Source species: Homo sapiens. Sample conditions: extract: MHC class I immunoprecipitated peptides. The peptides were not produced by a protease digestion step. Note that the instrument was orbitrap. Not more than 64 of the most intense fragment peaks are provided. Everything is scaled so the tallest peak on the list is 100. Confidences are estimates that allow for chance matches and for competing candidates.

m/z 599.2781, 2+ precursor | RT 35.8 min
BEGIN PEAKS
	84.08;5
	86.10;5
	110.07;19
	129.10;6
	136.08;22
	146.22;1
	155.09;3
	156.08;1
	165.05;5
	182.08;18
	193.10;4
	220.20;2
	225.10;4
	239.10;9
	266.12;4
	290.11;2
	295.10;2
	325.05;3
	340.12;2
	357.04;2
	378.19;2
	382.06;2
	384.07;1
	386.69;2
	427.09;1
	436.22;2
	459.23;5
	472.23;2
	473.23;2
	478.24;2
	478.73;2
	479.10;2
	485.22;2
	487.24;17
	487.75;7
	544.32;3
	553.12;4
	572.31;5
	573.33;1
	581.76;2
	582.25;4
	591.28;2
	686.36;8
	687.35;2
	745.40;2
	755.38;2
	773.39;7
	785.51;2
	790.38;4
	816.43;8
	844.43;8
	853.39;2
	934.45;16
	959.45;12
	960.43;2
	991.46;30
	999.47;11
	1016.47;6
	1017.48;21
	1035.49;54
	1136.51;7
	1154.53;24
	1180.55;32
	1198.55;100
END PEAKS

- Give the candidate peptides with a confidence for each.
  RQSSINSADGY (almost certain, 99%)

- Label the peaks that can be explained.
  {"86.10": "immonium L/I", "136.08": "immonium Y", "182.08": "y1", "239.10": "y2", "378.19": "b7-H2O++", "459.23": "b4", "544.32": "a5", "572.31": "b5", "686.36": "b6", "755.38": "b7-H2O", "773.39": "b7", "816.43": "a8", "844.43": "b8", "959.45": "b9", "1016.47": "b10"}

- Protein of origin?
  Transient receptor potential cation channel subfamily M member 1 (TRPM1, Q7Z4N2), residues 1260 to 1270.

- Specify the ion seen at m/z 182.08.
  m/z 182.08 is due to y1, that is, the last residue (Y), charge 1+.

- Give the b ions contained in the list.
  b4, b5, b6, b7, b8, b9 and b10.

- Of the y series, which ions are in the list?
  y1 and y2.